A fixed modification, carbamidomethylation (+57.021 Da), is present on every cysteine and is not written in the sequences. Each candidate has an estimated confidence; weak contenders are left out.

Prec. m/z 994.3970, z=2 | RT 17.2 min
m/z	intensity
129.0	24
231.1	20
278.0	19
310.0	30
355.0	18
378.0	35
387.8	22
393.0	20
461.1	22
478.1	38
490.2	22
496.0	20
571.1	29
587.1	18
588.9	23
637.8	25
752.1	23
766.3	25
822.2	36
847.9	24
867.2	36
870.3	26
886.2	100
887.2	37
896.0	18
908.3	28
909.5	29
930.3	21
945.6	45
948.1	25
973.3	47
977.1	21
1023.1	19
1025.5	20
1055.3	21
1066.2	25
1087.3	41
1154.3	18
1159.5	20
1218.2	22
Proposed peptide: TEM[Oxidation]TQYMNSPSMNM[Oxidation]YK
How sure: 80%
Could also be: TEM[Oxidation]TQYMNSPSM[Oxidation]NMYK (20%)
Observed mass: 1986.779 Da
Interpreted peaks (top candidate):
y1-H2O 129.0
y2 310.0
b3 378.0
b4-H2O 461.1
y8-H2O++ 478.1
y4 571.1
b6-H2O 752.1
y14-H2O++ 870.3
y7 886.2
y7 13C 887.2
y8 973.3
y9 1087.3
y10 1218.2

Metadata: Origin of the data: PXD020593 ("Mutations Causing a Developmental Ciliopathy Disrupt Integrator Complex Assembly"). Organisms in this study: Drosophila melanogaster and Homo sapiens. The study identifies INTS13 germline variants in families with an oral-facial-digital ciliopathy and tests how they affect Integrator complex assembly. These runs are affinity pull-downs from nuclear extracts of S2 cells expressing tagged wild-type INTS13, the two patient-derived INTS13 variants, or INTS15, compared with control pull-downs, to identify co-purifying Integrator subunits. Recorded for this sample: strain: S2. Enzyme: trypsin. Tandem mass spectra were obtained on Orbitrap Fusion. Fragments were measured at unit resolution, so match them within 0.5 m/z.